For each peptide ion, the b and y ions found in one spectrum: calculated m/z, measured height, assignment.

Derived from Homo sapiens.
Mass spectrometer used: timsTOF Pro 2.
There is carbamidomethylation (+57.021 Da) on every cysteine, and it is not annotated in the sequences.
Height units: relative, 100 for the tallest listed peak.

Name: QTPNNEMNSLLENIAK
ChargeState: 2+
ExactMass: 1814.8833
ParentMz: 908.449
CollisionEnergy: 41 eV
mz: [218.15, 230.11, 331.23, 445.28, 555.25, 574.32, 684.29, 687.40, 800.49, 887.52, 1001.56, 1016.41, 1132.60, 1261.65]
h: [71, 58, 38, 14, 69, 74, 100, 51, 14, 29, 28, 35, 38, 72]
label: ["y2", "b2", "y3", "y4", "b5", "y5", "b6", "y6", "y7", "y8", "y9", "b9", "y10", "y11"]

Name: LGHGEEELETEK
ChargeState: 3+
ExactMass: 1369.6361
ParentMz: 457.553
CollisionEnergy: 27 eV
mz: [247.62, 276.16, 308.17, 310.17, 312.14, 365.19, 376.66, 377.20, 433.21, 494.24, 506.25, 532.24, 548.25, 600.77, 619.33, 623.28, 629.28, 748.37, 752.32, 865.41, 877.41, 994.45, 1006.46, 1063.48]
h: [54, 15, 43, 39, 32, 37, 63, 42, 27, 36, 78, 26, 32, 24, 33, 100, 42, 23, 33, 6, 18, 18, 6, 5]
label: ["b5++", "y2", "b3", "y5++", "b6++", "b4", "b7++", "y3", "b8++", "b5", "y4", "y9++", "b10++", "y10++", "y5", "b6", "y11++", "y6", "b7", "b8", "y7", "b9", "y8", "y9"]

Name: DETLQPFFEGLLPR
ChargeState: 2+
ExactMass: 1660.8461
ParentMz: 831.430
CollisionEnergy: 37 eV
mz: [245.08, 272.17, 346.12, 385.26, 459.21, 555.36, 587.27, 684.32, 684.40, 831.39, 831.47, 978.46, 978.54, 1075.59, 1107.50, 1203.65, 1277.60]
h: [30, 30, 100, 30, 71, 35, 73, 11, 13, 18, 9, 5, 15, 89, 11, 18, 4]
label: ["b2", "y2", "b3", "y3", "b4", "y5", "b5", "b6", "y6", "b7", "y7", "b8", "y8", "y9", "b9", "y10", "b11"]

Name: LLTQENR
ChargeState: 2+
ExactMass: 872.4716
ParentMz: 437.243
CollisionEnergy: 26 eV
mz: [227.18, 289.16, 328.22, 418.20, 546.26, 647.31, 760.39]
h: [5, 14, 9, 15, 36, 100, 22]
label: ["b2", "y2", "b3", "y3", "y4", "y5", "y6"]

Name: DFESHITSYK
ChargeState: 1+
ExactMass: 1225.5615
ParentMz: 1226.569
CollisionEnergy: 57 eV
mz: [310.18, 498.26, 611.34, 616.24, 729.32, 748.40, 830.37, 835.43, 917.40, 964.47, 1080.46, 1111.54]
h: [38, 75, 40, 100, 57, 31, 90, 26, 27, 14, 69, 48]
label: ["y2", "y4", "y5", "b5", "b6", "y6", "b7", "y7", "b8", "y8", "b9", "y9"]

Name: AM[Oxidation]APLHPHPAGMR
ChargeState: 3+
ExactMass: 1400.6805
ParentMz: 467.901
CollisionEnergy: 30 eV
mz: [436.22, 500.25, 531.27, 592.31, 668.33, 765.38, 902.44]
h: [31, 31, 100, 33, 22, 43, 14]
label: ["b8++", "b5", "y5", "y11++", "y6", "y7", "y8"]

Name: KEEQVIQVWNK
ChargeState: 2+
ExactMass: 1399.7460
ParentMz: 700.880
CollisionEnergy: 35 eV
mz: [258.14, 261.16, 387.19, 447.24, 515.25, 546.30, 614.31, 674.36, 727.40, 787.45, 855.46, 886.51, 954.53, 1014.57, 1143.62]
h: [34, 27, 60, 100, 58, 64, 49, 60, 82, 14, 69, 14, 70, 49, 71]
label: ["b2", "y2", "b3", "y3", "b4", "y4", "b5", "y5", "b6", "y6", "b7", "y7", "b8", "y8", "y9"]

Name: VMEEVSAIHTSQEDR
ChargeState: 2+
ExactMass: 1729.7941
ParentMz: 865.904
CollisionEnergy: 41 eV
mz: [290.15, 360.16, 489.20, 588.27, 634.28, 675.30, 735.33, 859.42, 872.39, 1056.51, 1143.54]
h: [58, 35, 68, 94, 100, 14, 88, 58, 45, 14, 58]
label: ["y2", "b3", "b4", "b5", "y5", "b6", "y6", "b8", "y7", "y9", "y10"]

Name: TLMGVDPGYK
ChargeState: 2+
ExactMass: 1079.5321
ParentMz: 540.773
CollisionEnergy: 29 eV
mz: [215.14, 310.18, 346.18, 367.20, 403.20, 464.25, 502.27, 579.28, 678.35, 735.37, 866.41]
h: [23, 12, 11, 11, 13, 100, 11, 42, 21, 70, 51]
label: ["b2", "y2", "b3", "y3", "b4", "y4", "b5", "y5", "y6", "y7", "y8"]